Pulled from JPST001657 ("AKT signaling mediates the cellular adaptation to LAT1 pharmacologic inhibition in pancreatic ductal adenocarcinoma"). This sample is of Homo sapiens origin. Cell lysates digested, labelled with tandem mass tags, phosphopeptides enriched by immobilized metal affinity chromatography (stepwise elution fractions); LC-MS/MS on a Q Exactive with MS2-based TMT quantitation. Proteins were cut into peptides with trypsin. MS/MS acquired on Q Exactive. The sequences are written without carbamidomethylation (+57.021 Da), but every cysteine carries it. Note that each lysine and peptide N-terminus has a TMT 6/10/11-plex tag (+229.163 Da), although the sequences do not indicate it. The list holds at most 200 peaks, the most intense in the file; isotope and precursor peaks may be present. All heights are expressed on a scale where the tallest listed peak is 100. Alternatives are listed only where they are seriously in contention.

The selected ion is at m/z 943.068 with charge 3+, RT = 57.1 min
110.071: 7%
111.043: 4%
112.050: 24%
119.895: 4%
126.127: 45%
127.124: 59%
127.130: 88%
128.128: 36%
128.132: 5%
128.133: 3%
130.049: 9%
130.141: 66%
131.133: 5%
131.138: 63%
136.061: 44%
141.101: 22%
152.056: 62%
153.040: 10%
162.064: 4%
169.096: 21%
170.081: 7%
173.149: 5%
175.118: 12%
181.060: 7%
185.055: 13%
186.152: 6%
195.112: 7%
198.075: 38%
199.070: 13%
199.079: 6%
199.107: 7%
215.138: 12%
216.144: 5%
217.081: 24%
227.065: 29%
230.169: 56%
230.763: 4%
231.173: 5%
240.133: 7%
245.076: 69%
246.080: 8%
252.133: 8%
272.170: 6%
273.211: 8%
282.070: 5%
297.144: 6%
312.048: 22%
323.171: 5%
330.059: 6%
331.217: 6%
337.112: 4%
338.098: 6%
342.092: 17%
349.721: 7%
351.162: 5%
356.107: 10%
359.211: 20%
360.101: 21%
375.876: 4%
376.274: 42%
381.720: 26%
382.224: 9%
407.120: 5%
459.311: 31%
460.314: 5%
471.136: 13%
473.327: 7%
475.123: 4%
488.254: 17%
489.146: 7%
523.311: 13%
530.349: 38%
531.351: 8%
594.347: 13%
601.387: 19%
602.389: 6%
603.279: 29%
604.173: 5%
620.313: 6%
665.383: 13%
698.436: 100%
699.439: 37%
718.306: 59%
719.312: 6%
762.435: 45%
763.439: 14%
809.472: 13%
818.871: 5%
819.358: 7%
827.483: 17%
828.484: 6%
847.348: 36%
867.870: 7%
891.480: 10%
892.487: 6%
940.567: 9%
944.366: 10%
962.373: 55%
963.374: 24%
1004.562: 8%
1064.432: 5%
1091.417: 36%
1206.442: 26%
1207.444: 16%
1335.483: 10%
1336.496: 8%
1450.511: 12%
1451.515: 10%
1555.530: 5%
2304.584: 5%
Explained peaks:
mz,ion
698.436,y5-CH4SO
127.130,reporter
130.141,reporter
131.138,reporter
718.306,b4
127.124,reporter
230.169,whole tag
962.373,b6
126.127,reporter
762.435,y5
376.274,y1
530.349,y3-CH4SO
699.439,y5-CH4SO 13C
128.128,reporter
847.348,b5
1091.417,b7
459.311,y2-CH4SO
603.279,b3
381.720,y5^2
1206.442,b8
963.374,b6 13C
360.101,int(EDD)
359.211,b1
601.387,y4-CH4SO
488.254,b2
827.483,y6-CH4SO
342.092,int(EDD-H2O)
1207.444,b8 13C
763.439,y5 13C
665.383,y4
594.347,y3
523.311,y2
1450.511,b10
891.480,y6
1335.483,b9
1451.515,b10 13C
382.224,y5^2 13C
940.567,y7-CH4SO
531.351,y3-CH4SO 13C
1004.562,y7
1336.496,b9 13C
240.133,int(PAA)
819.358,a5
349.721,y5-CH4SO^2
489.146,int(EDDE)
719.312,b4 13C
602.389,y4-CH4SO 13C
828.484,y6-CH4SO 13C
331.217,a1
892.487,y6 13C
128.132,reporter
131.133,reporter
460.314,y2-CH4SO 13C
231.173,whole tag 13C
128.133,reporter
Putative peptide: EEDDEDEDEDEDEIEPAAM[Oxidation]K 99%
Monoisotopic mass: 2826.1802 Da | Matched intensity: 67% | Bond coverage: 17 of 19 | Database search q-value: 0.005 | Organism: Homo sapiens | Precursor neutral mass: 2826.182 Da | Peptide ends: one end was not made by the enzyme | Order not fixed by the main ion series: E11-E13